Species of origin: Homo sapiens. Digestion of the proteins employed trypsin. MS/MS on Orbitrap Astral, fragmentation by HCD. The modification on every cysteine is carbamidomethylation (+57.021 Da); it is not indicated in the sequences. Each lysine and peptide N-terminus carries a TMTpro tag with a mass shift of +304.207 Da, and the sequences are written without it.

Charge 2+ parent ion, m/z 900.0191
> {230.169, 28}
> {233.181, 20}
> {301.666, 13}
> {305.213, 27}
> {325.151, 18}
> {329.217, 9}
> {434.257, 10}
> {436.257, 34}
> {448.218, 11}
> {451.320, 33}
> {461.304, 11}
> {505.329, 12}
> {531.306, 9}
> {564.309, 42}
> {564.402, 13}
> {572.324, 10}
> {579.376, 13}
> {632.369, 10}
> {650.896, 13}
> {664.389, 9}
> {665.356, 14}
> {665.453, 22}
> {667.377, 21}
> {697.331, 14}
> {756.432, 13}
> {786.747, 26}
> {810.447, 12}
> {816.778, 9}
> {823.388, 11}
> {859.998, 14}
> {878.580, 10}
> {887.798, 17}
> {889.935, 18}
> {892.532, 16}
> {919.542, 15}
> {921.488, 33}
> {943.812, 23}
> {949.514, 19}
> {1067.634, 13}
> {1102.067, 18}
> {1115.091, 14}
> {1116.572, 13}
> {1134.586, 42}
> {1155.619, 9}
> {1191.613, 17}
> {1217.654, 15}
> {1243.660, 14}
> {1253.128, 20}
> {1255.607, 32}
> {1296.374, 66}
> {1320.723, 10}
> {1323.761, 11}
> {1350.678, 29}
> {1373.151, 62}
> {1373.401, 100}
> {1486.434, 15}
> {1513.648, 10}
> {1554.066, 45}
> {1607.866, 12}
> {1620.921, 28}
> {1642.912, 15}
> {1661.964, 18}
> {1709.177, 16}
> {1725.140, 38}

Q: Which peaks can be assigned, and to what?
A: 451.320 [y1 +K], 564.402 [y2 +L], 665.453 [y3 +T], 878.580 [y5 +VN], 436.257 [b1 +M], 564.309 [b2 +Q], 665.356 [b3 +T], 921.488 [b5 +QQ], 1134.586 [b7 +VN], 1116.572 [b7-H2O], 305.213 [tag ion]

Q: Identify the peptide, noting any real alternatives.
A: MQTQQVNTLK (confidence 99%)

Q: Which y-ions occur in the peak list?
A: y1, y2, y3 and y5.